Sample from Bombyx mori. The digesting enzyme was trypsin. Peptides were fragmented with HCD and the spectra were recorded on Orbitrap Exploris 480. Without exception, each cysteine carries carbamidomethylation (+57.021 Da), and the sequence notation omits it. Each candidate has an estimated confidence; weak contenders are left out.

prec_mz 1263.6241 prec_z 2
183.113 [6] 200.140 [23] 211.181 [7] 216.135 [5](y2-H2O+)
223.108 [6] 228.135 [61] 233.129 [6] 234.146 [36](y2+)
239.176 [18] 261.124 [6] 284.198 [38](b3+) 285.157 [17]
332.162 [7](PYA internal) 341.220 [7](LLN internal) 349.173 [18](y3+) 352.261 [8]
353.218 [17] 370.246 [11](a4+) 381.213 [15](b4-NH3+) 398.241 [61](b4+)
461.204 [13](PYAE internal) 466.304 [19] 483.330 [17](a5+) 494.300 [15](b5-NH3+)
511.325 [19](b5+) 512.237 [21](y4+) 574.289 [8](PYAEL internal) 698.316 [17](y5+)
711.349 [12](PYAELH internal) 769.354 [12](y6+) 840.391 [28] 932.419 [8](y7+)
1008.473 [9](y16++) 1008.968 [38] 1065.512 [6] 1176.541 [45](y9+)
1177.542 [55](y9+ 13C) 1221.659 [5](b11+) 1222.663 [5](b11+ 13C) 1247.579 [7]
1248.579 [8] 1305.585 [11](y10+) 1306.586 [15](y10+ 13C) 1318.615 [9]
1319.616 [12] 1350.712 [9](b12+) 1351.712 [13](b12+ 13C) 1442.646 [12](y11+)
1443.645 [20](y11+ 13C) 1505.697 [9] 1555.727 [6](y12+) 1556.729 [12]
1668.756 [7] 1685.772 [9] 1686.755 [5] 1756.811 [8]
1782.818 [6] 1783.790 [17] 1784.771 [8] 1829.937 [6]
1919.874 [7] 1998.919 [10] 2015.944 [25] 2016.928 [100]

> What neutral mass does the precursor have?
From (m/z − 1.00728) × 2 we get 2525.234 Da.

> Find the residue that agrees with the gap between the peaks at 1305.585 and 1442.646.
The separation is 137.061, consistent with histidine (H) at residue mass 137.059.

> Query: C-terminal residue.
Lysine [K].

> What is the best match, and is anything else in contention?
GLLNIPYAELHEPFYAWYDSK
Confidence: 99%